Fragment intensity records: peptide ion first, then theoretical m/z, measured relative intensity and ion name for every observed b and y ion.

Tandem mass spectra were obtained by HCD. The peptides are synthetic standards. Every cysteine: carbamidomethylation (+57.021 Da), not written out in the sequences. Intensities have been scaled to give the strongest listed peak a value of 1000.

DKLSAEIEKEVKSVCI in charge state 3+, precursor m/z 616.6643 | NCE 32
132.102, 181 y1;
244.129, 567 b2;
258.145, 36 b5^2;
292.133, 1000 y2;
322.666, 14 b6^2;
357.213, 412 b3;
379.208, 8 b7^2;
391.201, 54 y3;
444.245, 88 b4;
478.233, 40 y4;
481.771, 146 y8^2;
507.777, 10 b9^2;
515.282, 66 b5;
546.292, 52 y9^2;
572.298, 83 b10^2;
602.834, 106 y10^2;
606.328, 183 y5;
621.832, 65 b11^2;
644.325, 200 b6;
667.355, 65 y11^2;
685.880, 40 b12^2;
702.874, 131 y12^2;
705.396, 157 y6;
729.396, 90 b13^2;
746.390, 762 y13^2;
757.409, 108 b7;
778.930, 61 b14^2;
802.932, 755 y14^2;
834.439, 157 y7;
858.945, 43 b15^2;
886.452, 109 b8;
962.534, 114 y8;
1014.547, 32 b9;
1091.577, 81 y9;
1143.589, 12 b10;
1204.661, 20 y10;
1242.658, 14 b11

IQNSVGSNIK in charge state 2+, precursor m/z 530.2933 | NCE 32
147.113, 129 y1;
242.150, 463 b2;
260.197, 22 y2;
356.193, 47 b3;
374.240, 51 y3;
443.225, 31 b4;
461.272, 51 y4;
473.751, 63 y9^2;
518.293, 420 y5;
542.293, 15 b5;
617.362, 164 y6;
704.394, 243 y7;
818.437, 1000 y8;
946.495, 93 y9

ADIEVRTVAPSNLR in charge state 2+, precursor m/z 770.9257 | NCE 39
175.119, 574 y1;
187.071, 96 b2;
288.203, 80 y2;
300.155, 209 b3;
393.211, 11 b7^2;
402.246, 31 y3;
429.198, 193 b4;
442.745, 5 b8^2;
489.278, 23 y4;
507.296, 57 y9^2;
526.790, 9 b10^2;
528.266, 37 b5;
556.830, 697 y10^2;
570.306, 21 b11^2;
586.331, 324 y5;
621.352, 40 y11^2;
657.368, 317 y6;
677.894, 1000 y12^2;
684.367, 76 b6;
735.407, 20 y13^2;
756.436, 215 y7;
785.415, 56 b7;
857.484, 379 y8;
884.484, 98 b8;
955.521, 212 b9;
1139.605, 39 b11;
1253.648, 105 b12;
1366.733, 16 b13

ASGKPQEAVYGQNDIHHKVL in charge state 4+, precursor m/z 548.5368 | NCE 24
132.102, 47 y1;
159.076, 145 b2;
231.170, 26 y2;
349.677, 143 b7^2;
359.265, 22 y3;
373.737, 48 y6^2;
385.196, 233 b8^2;
434.730, 103 b9^2;
441.898, 237 y11^3;
474.921, 55 y12^3;
488.272, 25 y8^2;
496.324, 22 y4;
516.261, 43 b10^2;
552.301, 39 y9^2;
569.304, 32 b6;
580.812, 501 y10^2;
616.651, 85 y16^3;
633.383, 16 y5;
654.326, 33 b18^3;
659.350, 25 y17^3;
662.344, 1000 y11^2;
678.357, 651 y18^3;
698.347, 149 b7;
707.368, 792 y19^3;
711.878, 362 y12^2;
747.397, 110 y13^2;
769.384, 320 b8;
811.918, 32 y14^2;
868.452, 136 b9;
924.474, 110 y16^2

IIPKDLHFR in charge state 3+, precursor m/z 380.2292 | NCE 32
175.119, 413 y1;
227.175, 79 b2;
230.127, 110 y3^2;
286.669, 55 y4^2;
322.187, 254 y2;
344.182, 50 y5^2;
408.230, 251 y6^2;
456.756, 301 y7^2;
459.246, 283 y3;
572.330, 579 y4;
687.357, 1000 y5;
815.452, 445 y6;
912.505, 21 y7

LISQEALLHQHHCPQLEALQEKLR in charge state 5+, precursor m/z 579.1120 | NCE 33
175.119, 494 y1;
227.175, 770 b2;
288.203, 176 y2;
393.745, 194 y6^2;
416.298, 257 y3;
429.264, 259 y7^2;
442.258, 98 y11^3;
442.266, 98 b4;
493.785, 105 y8^2;
541.287, 288 y13^3;
545.341, 696 y4;
550.327, 104 y9^2;
598.302, 150 b15^3;
642.346, 115 b6;
662.883, 960 y11^2;
673.399, 1000 y5;
675.346, 637 y16^3;
713.041, 396 y17^3;
742.898, 314 y12^2;
750.736, 390 y18^3;
774.415, 591 y19^3;
784.394, 223 b13^2;
786.483, 335 y6;
811.428, 659 y13^2;
817.429, 972 y20^3;
857.520, 464 y7;
889.126, 149 y22^3;
986.563, 332 y8;
1012.516, 199 y16^2;
1099.647, 313 y9;
1324.758, 215 y11

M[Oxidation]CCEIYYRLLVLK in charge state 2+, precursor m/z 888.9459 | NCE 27
147.113, 429 y1;
260.197, 1000 y2;
308.073, 242 b2;
359.265, 357 y3;
468.104, 205 b3;
596.733, 237 b8^2;
597.147, 248 b4;
653.275, 987 b9^2;
709.817, 985 b10^2;
741.535, 219 y6;
759.351, 735 b11^2;
815.893, 270 b12^2;
904.598, 199 y7;
1067.661, 543 y8;
1418.627, 481 b10;
1469.818, 148 y11;
1517.695, 594 b11;
1630.779, 159 b12

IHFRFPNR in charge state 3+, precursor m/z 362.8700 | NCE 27
175.119, 78 y1;
193.611, 11 y3^2;
251.150, 97 b2;
267.145, 3 y4^2;
277.664, 11 b4^2;
289.162, 13 y2;
345.196, 46 y5^2;
351.198, 18 b5^2;
386.215, 91 y3;
398.219, 7 b3;
418.730, 993 y6^2;
456.746, 4 b7^2;
487.259, 1000 y7^2;
533.283, 83 y4;
554.320, 2 b4;
836.453, 2 y6

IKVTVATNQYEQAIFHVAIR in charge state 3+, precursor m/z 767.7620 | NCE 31
175.119, 480 y1;
242.186, 730 b2;
288.203, 420 y2;
341.255, 619 b3;
359.240, 504 y3;
371.722, 153 y6^2;
442.302, 94 b4;
458.309, 365 y4;
478.282, 73 b9^2;
541.371, 147 b5;
595.367, 602 y5;
624.335, 284 b11^2;
673.864, 83 y11^2;
737.894, 157 y12^2;
742.436, 1000 y6;
794.915, 278 y13^2;
845.439, 314 y14^2;
855.520, 527 y7;
880.958, 671 y15^2;
922.489, 119 b16^2;
926.557, 429 y8;
930.492, 434 y16^2;
981.016, 613 y17^2;
1030.550, 654 y18^2;
1054.616, 500 y9;
1183.658, 352 y10;
1346.722, 323 y11;
1689.871, 112 y14

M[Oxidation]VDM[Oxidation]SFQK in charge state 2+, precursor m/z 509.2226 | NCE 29
147.113, 297 y1;
247.111, 200 b2;
275.171, 135 y2;
362.138, 89 b3;
386.171, 37 y6^2;
422.240, 84 y3;
435.705, 37 y7^2;
596.205, 18 b5;
656.307, 208 y5;
743.274, 13 b6;
771.334, 1000 y6;
870.403, 195 y7

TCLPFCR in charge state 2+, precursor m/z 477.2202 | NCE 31
175.119, 155 y1;
262.086, 489 b2;
290.139, 41 y4^2;
335.150, 30 y2;
346.681, 24 y5^2;
375.170, 61 b3;
482.218, 53 y3;
579.271, 1000 y4;
692.355, 392 y5;
852.385, 38 y6

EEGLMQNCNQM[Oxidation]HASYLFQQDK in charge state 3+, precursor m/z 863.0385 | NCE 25
147.113, 95 y1;
259.092, 203 b2;
262.140, 99 y2;
316.114, 386 b3;
390.198, 133 y3;
429.198, 267 b4;
518.257, 170 y4;
560.238, 96 b5;
618.804, 91 y10^2;
665.325, 244 y5;
688.297, 37 b6;
692.322, 55 y11^2;
744.787, 44 b12^2;
756.351, 103 y12^2;
778.409, 176 y6;
813.372, 155 y13^2;
893.388, 276 y14^2;
941.473, 114 y7;
950.409, 819 y15^2;
1014.439, 486 y16^2;
1028.505, 243 y8;
1079.959, 1000 y17^2;
1099.542, 157 y9;
1136.501, 65 y18^2;
1165.012, 361 y19^2;
1236.601, 100 y10

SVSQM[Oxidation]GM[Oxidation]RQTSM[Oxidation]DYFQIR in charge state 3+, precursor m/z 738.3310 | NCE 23
175.119, 171 y1;
187.108, 518 b2;
274.140, 80 b3;
288.203, 104 y2;
402.198, 208 b4;
416.262, 164 y3;
455.199, 60 b8^2;
494.731, 133 y7^2;
519.229, 203 b9^2;
538.247, 144 y8^2;
549.234, 181 b5;
563.330, 392 y4;
569.753, 322 b10^2;
588.771, 74 y9^2;
613.269, 144 b11^2;
686.786, 106 b12^2;
726.393, 269 y5;
730.851, 480 y11^2;
744.300, 231 b13^2;
804.369, 164 y12^2;
832.880, 995 y13^2;
841.420, 395 y6;
906.397, 1000 y14^2;
970.427, 325 y15^2;
988.456, 388 y7;
1013.943, 918 y16^2;
1075.488, 342 y8

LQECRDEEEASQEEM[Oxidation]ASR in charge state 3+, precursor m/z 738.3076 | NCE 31
175.119, 250 y1;
242.150, 1000 b2;
262.151, 358 y2;
333.188, 399 y3;
371.193, 135 b3;
433.687, 153 y7^2;
466.201, 151 b7^2;
477.203, 188 y8^2;
480.223, 365 y4;
530.722, 413 b8^2;
531.223, 242 b4;
595.243, 918 b9^2;
609.266, 997 y5;
630.762, 362 b10^2;
687.324, 88 b5;
866.367, 649 y7;
921.865, 227 y15^2;
931.394, 317 b7;
953.399, 974 y8;
986.386, 901 y16^2;
1024.436, 452 y9;
1050.416, 184 y17^2;
1060.436, 445 b8;
1153.479, 151 y10;
1189.479, 669 b9;
1260.516, 527 b10;
1347.548, 212 b11;
1475.607, 62 b12